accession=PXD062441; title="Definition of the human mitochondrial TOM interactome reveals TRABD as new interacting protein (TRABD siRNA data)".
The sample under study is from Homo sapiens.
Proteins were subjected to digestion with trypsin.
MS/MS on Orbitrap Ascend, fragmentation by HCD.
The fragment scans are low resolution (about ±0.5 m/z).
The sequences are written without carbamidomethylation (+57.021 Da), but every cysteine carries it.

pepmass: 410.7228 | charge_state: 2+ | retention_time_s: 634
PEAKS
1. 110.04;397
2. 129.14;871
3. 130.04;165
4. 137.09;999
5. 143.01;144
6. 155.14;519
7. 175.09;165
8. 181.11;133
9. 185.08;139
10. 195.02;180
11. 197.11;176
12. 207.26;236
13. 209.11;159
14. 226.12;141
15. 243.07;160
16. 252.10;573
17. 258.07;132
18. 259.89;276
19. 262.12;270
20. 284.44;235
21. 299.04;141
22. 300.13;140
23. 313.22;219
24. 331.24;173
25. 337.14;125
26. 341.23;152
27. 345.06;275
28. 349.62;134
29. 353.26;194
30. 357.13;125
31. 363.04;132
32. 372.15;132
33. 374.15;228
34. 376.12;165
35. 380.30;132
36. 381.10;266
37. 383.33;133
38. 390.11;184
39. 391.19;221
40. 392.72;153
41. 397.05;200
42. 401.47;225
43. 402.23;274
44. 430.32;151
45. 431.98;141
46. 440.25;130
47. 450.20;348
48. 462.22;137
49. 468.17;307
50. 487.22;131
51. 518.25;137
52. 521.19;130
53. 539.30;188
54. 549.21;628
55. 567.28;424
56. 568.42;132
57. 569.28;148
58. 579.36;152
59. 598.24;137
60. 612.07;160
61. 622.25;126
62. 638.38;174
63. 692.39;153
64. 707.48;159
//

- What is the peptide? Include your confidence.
  HNESVVK(+8)
Estimated confidence: probable

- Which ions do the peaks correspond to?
  137.09 (y_1-H2O), 155.14 (y_1), 252.10 (b_2), 353.26 (y_3), 363.04 (b_3-H2O), 381.10 (b_3), 440.25 (y_4), 450.20 (b_4-H2O), 468.17 (b_4), 549.21 (b_5-H2O), 567.28 (b_5), 568.42 (b_5 M+1), 569.28 (y_5)